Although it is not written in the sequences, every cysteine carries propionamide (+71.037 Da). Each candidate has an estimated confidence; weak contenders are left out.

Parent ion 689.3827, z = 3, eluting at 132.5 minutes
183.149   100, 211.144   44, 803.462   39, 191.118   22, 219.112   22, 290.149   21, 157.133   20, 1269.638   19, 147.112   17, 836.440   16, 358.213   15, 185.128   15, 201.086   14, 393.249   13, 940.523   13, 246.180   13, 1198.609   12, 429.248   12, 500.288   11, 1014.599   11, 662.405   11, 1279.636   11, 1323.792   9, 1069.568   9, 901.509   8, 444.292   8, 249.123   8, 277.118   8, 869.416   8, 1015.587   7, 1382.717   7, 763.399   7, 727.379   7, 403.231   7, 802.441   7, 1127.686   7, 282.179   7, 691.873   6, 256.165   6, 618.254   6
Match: AFFETFPVILVDKDGIVR - probable, 90%
Precursor mass error: +0.7 ppm | Explained intensity: 17% | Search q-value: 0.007 | Observed mass: 2065.126 Da
Identified fragments: 444.29 = y4, 802.44 = y7 +DKD, 901.51 = y8 +V, 1014.60 = y9 +L, 1127.69 = y10 +I, 1323.79 = y12 +PV, 662.41 = y12(2+), 219.11 = b2 +AF, 191.12 = a2

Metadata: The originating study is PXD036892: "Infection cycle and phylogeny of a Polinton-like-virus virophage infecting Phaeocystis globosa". Experimental condition: method: Q Exactive HF. The proteins had been digested by trypsin. The data were collected using HCD fragmentation.